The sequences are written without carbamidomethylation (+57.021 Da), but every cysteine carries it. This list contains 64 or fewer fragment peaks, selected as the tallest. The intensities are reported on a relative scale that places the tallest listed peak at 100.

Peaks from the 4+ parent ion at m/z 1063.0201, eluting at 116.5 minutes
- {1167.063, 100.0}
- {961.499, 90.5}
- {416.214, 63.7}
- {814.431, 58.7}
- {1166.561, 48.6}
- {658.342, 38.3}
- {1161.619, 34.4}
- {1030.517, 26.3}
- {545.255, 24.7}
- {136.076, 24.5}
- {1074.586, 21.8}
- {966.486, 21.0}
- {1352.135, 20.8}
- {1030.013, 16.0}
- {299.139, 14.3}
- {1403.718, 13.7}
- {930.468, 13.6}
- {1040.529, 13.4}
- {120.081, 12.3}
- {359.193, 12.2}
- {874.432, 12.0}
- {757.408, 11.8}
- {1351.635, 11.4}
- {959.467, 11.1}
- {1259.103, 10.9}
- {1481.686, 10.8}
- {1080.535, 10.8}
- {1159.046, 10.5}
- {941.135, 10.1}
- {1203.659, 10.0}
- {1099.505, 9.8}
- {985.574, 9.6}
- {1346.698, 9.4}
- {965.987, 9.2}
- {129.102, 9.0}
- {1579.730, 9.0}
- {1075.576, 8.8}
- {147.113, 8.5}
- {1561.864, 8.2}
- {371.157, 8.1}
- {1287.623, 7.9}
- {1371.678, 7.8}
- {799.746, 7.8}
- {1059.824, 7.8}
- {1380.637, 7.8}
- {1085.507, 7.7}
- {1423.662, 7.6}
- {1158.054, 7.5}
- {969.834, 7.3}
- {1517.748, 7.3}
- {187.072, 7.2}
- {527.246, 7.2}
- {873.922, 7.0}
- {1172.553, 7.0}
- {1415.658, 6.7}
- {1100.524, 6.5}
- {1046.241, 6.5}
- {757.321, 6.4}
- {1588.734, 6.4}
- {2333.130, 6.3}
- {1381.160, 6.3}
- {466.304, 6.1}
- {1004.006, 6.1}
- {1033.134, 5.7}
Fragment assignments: b20++ M+1 (1167.06), y9 (961.50), y4 (416.21), y8 (814.43), b20++ (1166.56), y6 (658.34), y11 (1161.62), b17++ M+1 (1030.52), y5 (545.26), immonium Y (136.08), y10 (1074.59), b16++ M+1 (966.49), b24++ M+1 (1352.14), b17++ (1030.01), a2 (299.14), y14 (1403.72), b15++ (930.47), immonium F (120.08), y3 (359.19), b14++ M+1 (874.43), y7 (757.41), b24++ (1351.64), y20++ (959.47), b18++ (1080.54), b8 (1099.51), y13 (1346.70), b16++ (965.99), y1-H2O (129.10), b30-NH3++ (1579.73), y1 (147.11), int(TGDP) (371.16), b26++ (1423.66), b20-NH3++ (1158.05), int(GE) (187.07), y5-H2O (527.25), b14++ (873.92)
Ranking:
1. YYNFNLFHSIRSGFIAQTGDPSGEGSGGQSIFGVLEGPDK (90%)
Modifications: none
Molecular formula: C191H278N50O61
Monoisotopic mass: 4248.0189 Da
Mass error: +7.6 ppm
Matched intensity: 78%
Backbone bonds with an ion: 20 of 39
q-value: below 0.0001
Precursor neutral mass: 4248.051 Da
Order taken from the database: Y1-H8, S9-F14, G19-D20, P21-E24, G25-S26, G28-Q29, P38-D39

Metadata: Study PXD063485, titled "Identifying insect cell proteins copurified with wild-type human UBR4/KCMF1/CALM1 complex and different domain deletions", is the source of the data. Derived from Trichoplusia ni. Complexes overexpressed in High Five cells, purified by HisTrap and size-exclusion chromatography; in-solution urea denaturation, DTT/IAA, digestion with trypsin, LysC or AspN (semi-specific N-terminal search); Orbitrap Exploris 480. The sample: strain: High Five cells; material: purified recombinant human UBR4/KCMF1/CALM1 complex with copurified insect proteins; extract: HisTrap affinity and size-exclusion purification. Proteins were cut into peptides with trypsin. Which instrument and fragmentation? Orbitrap Exploris 480 and HCD.